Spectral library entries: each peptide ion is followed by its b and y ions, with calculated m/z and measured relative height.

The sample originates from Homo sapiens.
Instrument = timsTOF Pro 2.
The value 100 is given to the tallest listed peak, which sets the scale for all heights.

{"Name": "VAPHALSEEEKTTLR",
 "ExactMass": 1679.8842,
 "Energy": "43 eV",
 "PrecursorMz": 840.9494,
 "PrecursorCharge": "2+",
 "Mz": [405.224, 476.262, 589.346, 618.393, 676.378, 747.436, 805.420, 876.479, 934.463, 1063.505, 1092.553, 1191.600, 1205.637, 1276.674, 1506.780, 1510.786],
 "int": [72, 73, 100, 81, 58, 79, 49, 65, 65, 23, 91, 96, 43, 71, 35, 62],
 "ann": ["b4+", "b5+", "b6+", "y5+", "b7+", "y6+", "b8+", "y7+", "b9+", "b10+", "y9+", "b11+", "y10+", "y11+", "b14+", "y13+"]}

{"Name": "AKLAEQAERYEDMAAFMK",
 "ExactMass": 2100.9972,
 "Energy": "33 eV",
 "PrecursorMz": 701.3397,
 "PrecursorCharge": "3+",
 "Mz": [313.223, 496.259, 698.336, 795.358, 803.880, 813.363, 839.399, 859.879, 895.398, 912.933, 951.940],
 "int": [28, 19, 43, 93, 44, 67, 85, 9, 51, 58, 100],
 "ann": ["b3+", "y4+", "y6+", "y13++", "b14++", "y7+", "b15++", "y14++", "y15++", "b16++", "y16++"]}

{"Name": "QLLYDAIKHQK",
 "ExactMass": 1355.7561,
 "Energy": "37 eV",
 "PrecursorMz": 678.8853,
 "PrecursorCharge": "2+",
 "Mz": [355.234, 412.230, 540.325, 653.409, 704.361, 724.446, 839.473, 1002.537, 1115.621],
 "int": [61, 72, 100, 49, 54, 89, 100, 75, 75],
 "ann": ["b3+", "y3+", "y4+", "y5+", "b6+", "y6+", "y7+", "y8+", "y9+"]}

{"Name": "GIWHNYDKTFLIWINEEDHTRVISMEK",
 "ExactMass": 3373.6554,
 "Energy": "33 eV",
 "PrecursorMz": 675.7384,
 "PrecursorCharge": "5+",
 "Mz": [672.832, 688.343, 737.354, 744.885, 771.357, 794.375, 837.925, 850.917, 886.384, 943.957, 1014.479, 1100.588],
 "int": [76, 90, 37, 41, 43, 53, 81, 100, 15, 56, 47, 29],
 "ann": ["y11++", "b11++", "y12++", "b12++", "b6+", "y13++", "b13++", "y14++", "b7+", "y15++", "b8+", "y9+"]}

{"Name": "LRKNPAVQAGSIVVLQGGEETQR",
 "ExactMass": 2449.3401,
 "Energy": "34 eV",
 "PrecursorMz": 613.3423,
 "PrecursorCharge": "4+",
 "Mz": [270.192, 303.178, 390.248, 404.225, 452.710, 454.277, 489.796, 512.330, 518.307, 533.268, 561.823, 609.383, 618.365, 662.310, 667.899, 680.420, 708.378, 717.433, 719.332, 773.975, 776.353, 779.489, 866.515, 904.412, 978.584, 1017.496, 1024.068, 1035.606, 1116.564, 1122.638, 1235.722],
 "int": [22, 42, 37, 20, 22, 31, 40, 18, 18, 27, 95, 37, 91, 33, 66, 8, 19, 71, 23, 32, 100, 26, 23, 31, 16, 8, 3, 11, 20, 20, 19],
 "ann": ["b2+", "y2+", "b7++", "y3+", "y8++", "b8++", "b9++", "b4+", "b10++", "y4+", "b11++", "b5+", "b12++", "y5+", "b13++", "b6+", "y13++", "b14++", "y6+", "b15++", "y7+", "b7+", "b17++", "y8+", "b9+", "y9+", "b20++", "b10+", "y10+", "b11+", "b12+"]}

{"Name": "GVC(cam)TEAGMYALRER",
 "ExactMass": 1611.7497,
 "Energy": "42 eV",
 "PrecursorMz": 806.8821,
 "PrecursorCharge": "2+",
 "Mz": [317.128, 418.175, 644.384, 806.317, 807.447, 995.509, 1066.546, 1309.603, 1456.667],
 "int": [64, 94, 47, 48, 65, 100, 28, 19, 43],
 "ann": ["b3+", "b4+", "y5+", "b8+", "y6+", "y8+", "y9+", "b12+", "y12+"]}